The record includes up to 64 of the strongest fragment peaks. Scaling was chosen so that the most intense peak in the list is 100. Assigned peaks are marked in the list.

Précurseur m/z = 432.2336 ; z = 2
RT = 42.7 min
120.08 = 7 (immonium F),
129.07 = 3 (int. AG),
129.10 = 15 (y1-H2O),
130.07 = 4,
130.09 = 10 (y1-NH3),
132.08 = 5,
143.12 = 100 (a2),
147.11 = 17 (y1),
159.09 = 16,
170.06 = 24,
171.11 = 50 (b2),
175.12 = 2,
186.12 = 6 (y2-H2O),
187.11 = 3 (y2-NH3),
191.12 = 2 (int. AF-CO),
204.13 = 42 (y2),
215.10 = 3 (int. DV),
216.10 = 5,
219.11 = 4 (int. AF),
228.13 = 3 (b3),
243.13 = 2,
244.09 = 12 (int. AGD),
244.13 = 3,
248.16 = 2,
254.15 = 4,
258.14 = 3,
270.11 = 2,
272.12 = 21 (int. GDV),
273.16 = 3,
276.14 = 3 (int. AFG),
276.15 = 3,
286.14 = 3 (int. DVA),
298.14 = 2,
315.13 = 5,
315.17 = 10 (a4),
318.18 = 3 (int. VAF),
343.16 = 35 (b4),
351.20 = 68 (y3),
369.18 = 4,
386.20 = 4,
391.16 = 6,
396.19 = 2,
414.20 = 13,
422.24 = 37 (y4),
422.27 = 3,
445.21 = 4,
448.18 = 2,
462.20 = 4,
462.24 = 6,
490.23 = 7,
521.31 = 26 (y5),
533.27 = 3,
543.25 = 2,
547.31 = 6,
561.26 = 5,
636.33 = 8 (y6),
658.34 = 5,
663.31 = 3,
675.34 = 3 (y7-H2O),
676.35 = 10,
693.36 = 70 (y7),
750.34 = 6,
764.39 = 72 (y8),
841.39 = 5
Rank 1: VAGDVAFGK
Reliability: 99%
Modified residues: none | Chemical formula: C39H62N10O12 | Calculated monoisotopic mass: 862.4549 Da | Error: -2.6 ppm | Share of listed intensity explained: 77% | Cleavages seen: 8 of 8 | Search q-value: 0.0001 | Protein's organism: Marchantia polymorpha | Measured neutral mass: 862.453 Da | Stretches of unproven order: none

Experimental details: The origin of the sample is Marchantia polymorpha. For digestion, trypsin was used. MS instrument: Orbitrap Exploris 480 | fragmentation: HCD.